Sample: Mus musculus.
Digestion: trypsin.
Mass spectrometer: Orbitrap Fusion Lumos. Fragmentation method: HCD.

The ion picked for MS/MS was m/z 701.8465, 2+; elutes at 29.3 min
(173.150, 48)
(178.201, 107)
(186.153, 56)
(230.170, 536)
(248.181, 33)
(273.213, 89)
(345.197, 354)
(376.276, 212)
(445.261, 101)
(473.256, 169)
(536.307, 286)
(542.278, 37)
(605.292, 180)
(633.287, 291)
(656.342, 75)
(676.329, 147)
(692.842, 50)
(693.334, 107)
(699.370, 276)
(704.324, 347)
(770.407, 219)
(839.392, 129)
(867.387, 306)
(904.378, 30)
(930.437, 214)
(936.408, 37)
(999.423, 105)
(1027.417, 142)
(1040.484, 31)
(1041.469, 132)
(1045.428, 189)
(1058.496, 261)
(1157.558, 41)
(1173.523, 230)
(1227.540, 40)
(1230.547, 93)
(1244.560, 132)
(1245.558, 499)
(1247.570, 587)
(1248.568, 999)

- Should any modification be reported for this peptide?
  Yes. On the peptide: a TMT 6/10/11-plex tag on the N-terminus, carbamidomethylation on C3, carbamidomethylation on C6 and a TMT 6/10/11-plex tag on K7.

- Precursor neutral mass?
  Evaluating 2 × (m/z − 1.00728) gives 1401.678 Da.

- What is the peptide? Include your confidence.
  * [TMT6plex]-DQC[Carbamidomethyl]AYC[Carbamidomethyl]K[TMT6plex] | 0.99

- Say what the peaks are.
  {"230.170": "whole tag", "345.197": "b1", "376.276": "y1", "445.261": "a2", "473.256": "b2", "536.307": "y2", "605.292": "a3", "633.287": "b3", "676.329": "a4", "692.842": "p-18^2+", "693.334": "p-17^2+", "699.370": "y3", "704.324": "b4", "770.407": "y4", "839.392": "a5", "867.387": "b5", "930.437": "y5", "999.423": "a6", "1027.417": "b6", "1041.469": "y6-17", "1058.496": "y6"}

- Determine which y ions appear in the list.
  y1, y2, y3, y4, y5 and y6.